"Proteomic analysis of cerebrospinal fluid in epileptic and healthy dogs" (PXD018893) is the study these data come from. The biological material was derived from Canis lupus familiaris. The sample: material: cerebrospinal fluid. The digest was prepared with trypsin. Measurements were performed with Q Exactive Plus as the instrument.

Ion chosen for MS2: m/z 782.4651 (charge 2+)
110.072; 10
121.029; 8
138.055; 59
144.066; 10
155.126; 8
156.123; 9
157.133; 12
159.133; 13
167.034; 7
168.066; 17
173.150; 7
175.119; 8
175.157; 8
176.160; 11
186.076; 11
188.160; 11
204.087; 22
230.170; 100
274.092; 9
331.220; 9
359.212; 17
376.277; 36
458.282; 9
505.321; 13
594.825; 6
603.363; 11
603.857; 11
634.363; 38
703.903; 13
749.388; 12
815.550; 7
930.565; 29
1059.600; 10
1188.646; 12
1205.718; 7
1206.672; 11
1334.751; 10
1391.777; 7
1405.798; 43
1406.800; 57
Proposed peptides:
#1 [TMT6plex]-EVK[TMT6plex]DEEK[TMT6plex] (prob. 99%)
Theoretical neutral mass: 1562.9124 Da; Matched intensity: 45%; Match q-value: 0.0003; Observed mass: 1562.916 Da; Order not shown by the fragments: none
Assigned peaks: intact tag at 230.17 | a1 at 331.22 | b1 at 359.21 | y1 at 376.28 | b2 at 458.28 | y2 at 505.32 | b6++ at 594.83 | y6++ at 603.36 | y3 at 634.36 | y4 at 749.39 | b3 at 815.55 | b4 at 930.57 | b5 at 1059.60 | b6 at 1188.65 | y6 at 1205.72